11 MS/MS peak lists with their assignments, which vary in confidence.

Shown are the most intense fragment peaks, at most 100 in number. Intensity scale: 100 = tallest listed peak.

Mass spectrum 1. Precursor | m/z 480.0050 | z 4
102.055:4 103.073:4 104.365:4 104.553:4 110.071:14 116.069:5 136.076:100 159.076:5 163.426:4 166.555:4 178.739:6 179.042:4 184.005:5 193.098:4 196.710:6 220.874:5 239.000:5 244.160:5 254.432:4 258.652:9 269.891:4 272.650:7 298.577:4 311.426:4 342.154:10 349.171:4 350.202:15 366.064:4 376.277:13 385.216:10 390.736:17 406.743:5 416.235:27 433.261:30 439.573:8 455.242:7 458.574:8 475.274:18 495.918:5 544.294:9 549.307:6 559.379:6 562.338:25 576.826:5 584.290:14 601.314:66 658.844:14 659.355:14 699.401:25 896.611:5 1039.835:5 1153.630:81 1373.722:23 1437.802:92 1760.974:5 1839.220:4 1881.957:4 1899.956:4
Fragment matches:
376.277 → y1
562.338 → y3
699.401 → y4
350.202 → y4²⁺
406.743 → y5²⁺
475.274 → y6²⁺
1153.630 → y8
385.216 → y8³⁺
658.844 → y9²⁺
439.573 → y9³⁺
1373.722 → y10
458.574 → y10³⁺
416.235 → b2
544.294 → b3
601.314 → b4
244.160 → y2-H2O²⁺
584.290 → b4-NH3
342.154 → internal GFH
455.242 → internal GFHL
102.055 → imm(E)
110.071 → imm(H)
136.076 → imm(Y)
Top candidate: [TMT6plex]-GEQGYGFHLHGEK[TMT6plex] - confident, 99%

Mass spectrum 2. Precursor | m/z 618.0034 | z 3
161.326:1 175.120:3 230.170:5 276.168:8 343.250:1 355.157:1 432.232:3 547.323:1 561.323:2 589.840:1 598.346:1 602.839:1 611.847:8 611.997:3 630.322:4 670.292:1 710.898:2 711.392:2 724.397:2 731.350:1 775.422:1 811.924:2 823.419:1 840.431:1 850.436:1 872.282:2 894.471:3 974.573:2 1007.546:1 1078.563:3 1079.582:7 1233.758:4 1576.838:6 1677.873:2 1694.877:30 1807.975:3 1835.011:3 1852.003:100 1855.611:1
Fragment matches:
175.120 → y1
276.168 → y2
630.322 → y5
710.898 → y10²⁺
432.232 → b2
974.573 → b5
561.323 → b6²⁺
611.847 → b7²⁺
724.397 → b9²⁺
1576.838 → b10
1677.873 → b11
602.839 → b7-H2O²⁺
611.997 → prec-H2O³⁺
1852.003 → prec
230.170 → cleaved tag
Top candidate: [TMT6plex]-SDK[TMT6plex]ANFTPQETR - confident, 99%

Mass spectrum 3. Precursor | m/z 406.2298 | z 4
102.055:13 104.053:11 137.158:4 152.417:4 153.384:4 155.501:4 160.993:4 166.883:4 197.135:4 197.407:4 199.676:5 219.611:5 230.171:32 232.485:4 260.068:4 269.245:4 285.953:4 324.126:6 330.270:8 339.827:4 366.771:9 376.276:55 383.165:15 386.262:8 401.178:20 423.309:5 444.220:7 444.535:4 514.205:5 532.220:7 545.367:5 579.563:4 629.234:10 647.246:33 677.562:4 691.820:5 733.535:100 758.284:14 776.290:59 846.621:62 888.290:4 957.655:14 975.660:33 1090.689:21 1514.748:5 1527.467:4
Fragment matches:
376.276 → y1
733.535 → y2
846.621 → y3
975.660 → y4
647.246 → b6
776.290 → b7
957.655 → y4-H2O
629.234 → b6-H2O
758.284 → b7-H2O
102.055 → imm(E)
104.053 → imm(M)
230.171 → cleaved tag
Top candidate: [Acetyl]-AAMMAEELK[TMT6plex]K[TMT6plex] - tentative, 50%

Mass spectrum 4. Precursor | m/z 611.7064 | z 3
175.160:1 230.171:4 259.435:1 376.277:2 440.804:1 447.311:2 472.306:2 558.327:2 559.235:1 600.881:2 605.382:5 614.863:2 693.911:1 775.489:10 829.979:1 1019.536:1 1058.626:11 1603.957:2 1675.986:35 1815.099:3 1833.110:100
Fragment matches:
376.277 → y1
447.311 → y2
605.382 → y4
775.489 → y6
472.306 → b4²⁺
1058.626 → b5
558.327 → b6²⁺
614.863 → b7²⁺
693.911 → b9²⁺
1833.110 → prec
230.171 → cleaved tag
Top candidate: [TMT6plex]-NLK[TMT6plex]EDGISAAK[TMT6plex] - confident, 99%

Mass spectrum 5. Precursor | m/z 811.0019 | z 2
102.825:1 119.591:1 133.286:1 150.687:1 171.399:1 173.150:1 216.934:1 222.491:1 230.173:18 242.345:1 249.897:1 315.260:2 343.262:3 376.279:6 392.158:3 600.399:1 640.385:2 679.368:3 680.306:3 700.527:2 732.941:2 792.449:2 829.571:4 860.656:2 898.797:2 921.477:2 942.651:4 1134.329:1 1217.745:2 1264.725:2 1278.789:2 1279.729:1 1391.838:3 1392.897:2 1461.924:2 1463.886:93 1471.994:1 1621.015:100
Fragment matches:
376.279 → y1
679.368 → y3
792.449 → y4
921.477 → y5
343.262 → b1
700.527 → b2
829.571 → b3
942.651 → b4
315.260 → a1
1621.015 → prec
230.173 → cleaved tag
Top candidate: [TMT6plex]-LK[TMT6plex]EIC[Propionamide]EK[TMT6plex] - fairly confident, 90%

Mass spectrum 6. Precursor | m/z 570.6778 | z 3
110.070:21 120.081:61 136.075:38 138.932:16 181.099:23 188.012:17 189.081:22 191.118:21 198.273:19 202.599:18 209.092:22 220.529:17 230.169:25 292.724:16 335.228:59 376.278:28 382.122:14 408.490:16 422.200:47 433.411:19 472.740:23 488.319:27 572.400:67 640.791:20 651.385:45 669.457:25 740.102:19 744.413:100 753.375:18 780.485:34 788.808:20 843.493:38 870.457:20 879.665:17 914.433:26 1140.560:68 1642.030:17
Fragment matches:
376.278 → y1
572.400 → y3
669.457 → y4
335.228 → y4²⁺
744.413 → b5
843.493 → b6
230.169 → cleaved tag
Top candidate: [TMT6plex]-DLTGQVPTPPVK[TMT6plex] - fairly confident, 90%

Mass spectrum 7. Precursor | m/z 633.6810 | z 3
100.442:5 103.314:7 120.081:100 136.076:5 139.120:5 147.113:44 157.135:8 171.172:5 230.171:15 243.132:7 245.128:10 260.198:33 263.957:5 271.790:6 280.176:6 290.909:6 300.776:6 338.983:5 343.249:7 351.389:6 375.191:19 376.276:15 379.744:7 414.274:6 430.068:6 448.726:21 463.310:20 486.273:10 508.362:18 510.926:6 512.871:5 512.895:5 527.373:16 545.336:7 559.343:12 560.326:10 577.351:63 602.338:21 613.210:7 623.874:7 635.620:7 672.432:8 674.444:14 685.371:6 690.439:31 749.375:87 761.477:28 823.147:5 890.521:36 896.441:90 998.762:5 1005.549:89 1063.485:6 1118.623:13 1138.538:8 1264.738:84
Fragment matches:
376.276 → y1
463.310 → y2
577.351 → y3
690.439 → y4
761.477 → y5
890.521 → y6
602.338 → b4
749.375 → b5
896.441 → b6
559.343 → y3-H2O
560.326 → y3-NH3
280.176 → y3-H2O²⁺
672.432 → y4-H2O
685.371 → b5-CH4SO
120.081 → imm(F)
230.171 → cleaved tag
Top candidate: [TMT6plex]-VTDGM[Oxidation]FLEALNSK[TMT6plex] - confident, 99%

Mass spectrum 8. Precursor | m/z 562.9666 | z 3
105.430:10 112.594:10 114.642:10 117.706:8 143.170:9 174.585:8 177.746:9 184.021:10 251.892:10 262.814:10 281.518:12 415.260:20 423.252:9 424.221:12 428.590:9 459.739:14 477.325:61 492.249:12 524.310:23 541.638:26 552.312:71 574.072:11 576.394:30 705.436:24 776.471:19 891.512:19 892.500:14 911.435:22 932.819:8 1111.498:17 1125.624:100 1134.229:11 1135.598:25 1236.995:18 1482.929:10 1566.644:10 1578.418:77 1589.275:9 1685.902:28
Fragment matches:
477.325 → y2
576.394 → y3
705.436 → y4
776.471 → y5
891.512 → y6
1135.598 → y8
552.312 → b3
911.435 → b6
1111.498 → b8
524.310 → a3
541.638 → prec-CH4SO³⁺
Top candidate: [TMT6plex]-ANHPM[Oxidation]DAEVTK[TMT6plex] - confident, 98%

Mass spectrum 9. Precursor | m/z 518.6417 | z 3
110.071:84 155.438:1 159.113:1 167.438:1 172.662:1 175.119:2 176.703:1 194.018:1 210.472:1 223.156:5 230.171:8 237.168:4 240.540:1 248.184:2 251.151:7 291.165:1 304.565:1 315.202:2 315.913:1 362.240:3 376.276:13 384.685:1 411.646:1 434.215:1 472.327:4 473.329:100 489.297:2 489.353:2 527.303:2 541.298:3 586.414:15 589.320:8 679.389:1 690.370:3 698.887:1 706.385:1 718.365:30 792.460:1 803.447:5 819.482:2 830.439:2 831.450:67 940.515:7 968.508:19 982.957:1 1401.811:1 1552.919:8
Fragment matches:
376.276 → y1
473.329 → y2
237.168 → y2²⁺
586.414 → y3
362.240 → y4²⁺
589.320 → b3
718.365 → b4
831.450 → b5
968.508 → b6
541.298 → b7²⁺
690.370 → a4
940.515 → a6
223.156 → internal LH-CO
251.151 → internal LH
110.071 → imm(H)
230.171 → cleaved tag
Top candidate: [TMT6plex]-MIDELHLPK[TMT6plex] - confident, 99%

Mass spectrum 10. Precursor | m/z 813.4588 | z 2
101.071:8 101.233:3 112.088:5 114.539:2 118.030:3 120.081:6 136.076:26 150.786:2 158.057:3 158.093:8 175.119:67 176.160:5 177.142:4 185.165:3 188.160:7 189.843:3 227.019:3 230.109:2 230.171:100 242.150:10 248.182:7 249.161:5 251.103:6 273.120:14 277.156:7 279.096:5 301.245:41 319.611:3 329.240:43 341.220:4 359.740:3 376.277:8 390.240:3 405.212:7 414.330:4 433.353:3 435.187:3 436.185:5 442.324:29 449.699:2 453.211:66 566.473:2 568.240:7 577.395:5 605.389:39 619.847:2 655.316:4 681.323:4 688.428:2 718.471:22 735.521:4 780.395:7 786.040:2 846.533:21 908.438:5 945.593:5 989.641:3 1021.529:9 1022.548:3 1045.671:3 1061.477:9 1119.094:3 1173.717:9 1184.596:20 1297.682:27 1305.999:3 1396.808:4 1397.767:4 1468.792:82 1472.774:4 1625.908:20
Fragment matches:
175.119 → y1
453.211 → y3
568.240 → y4
681.323 → y5
780.395 → y6
1021.529 → y8
1184.596 → y9
1297.682 → y10
329.240 → b1
442.324 → b2
605.389 → b3
718.471 → b4
846.533 → b5
945.593 → b6
1173.717 → b8
158.093 → y1-NH3
273.120 → y2-NH3
436.185 → y3-NH3
301.245 → a1
414.330 → a2
577.395 → a3
1625.908 → prec
242.150 → internal LQ
249.161 → internal LY-CO
251.103 → internal DY-CO
277.156 → internal LY
279.096 → internal DY
341.220 → internal LQV
390.240 → internal LYL
405.212 → internal YLQ
101.071 → imm(Q)
112.088 → imm(R-NH3)
136.076 → imm(Y)
230.171 → cleaved tag
Top candidate: [TMT6plex]-VLYLQVLDYDR - confident, 99%

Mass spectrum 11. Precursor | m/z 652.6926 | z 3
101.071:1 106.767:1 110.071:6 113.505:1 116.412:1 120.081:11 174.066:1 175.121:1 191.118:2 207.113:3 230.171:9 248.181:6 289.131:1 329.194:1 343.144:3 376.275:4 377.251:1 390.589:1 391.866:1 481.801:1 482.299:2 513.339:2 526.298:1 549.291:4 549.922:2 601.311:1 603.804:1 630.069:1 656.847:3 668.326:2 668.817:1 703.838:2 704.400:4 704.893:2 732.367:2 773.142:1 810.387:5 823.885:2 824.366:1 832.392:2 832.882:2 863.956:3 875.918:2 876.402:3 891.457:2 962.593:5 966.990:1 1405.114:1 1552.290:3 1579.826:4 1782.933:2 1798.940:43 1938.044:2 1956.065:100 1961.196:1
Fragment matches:
376.275 → y1
513.339 → y2
704.400 → y7²⁺
1579.826 → y9
549.291 → b3
656.847 → b7²⁺
1956.065 → prec
110.071 → imm(H)
120.081 → imm(F)
230.171 → cleaved tag
Top candidate: [TMT6plex]-FGDYNK[TMT6plex]EMHK[TMT6plex] - fairly confident, 90%

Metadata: Organism of origin: Mus musculus. Myelin purified from brain by sucrose gradient; acetone precipitation, DTT reduction, acrylamide alkylation, trypsin digestion, TMTsixplex labelling, OFFGEL fractionation (12 fractions), StageTip desalting; Easy-nLC C18 60 min gradient, Orbitrap Velos HCD top10. Peptides were produced with trypsin as the protease. What were the spectra measured on? LTQ Orbitrap Velos. Processing: isotope clusters collapsed and converted to charge 1; other peaks left as measured.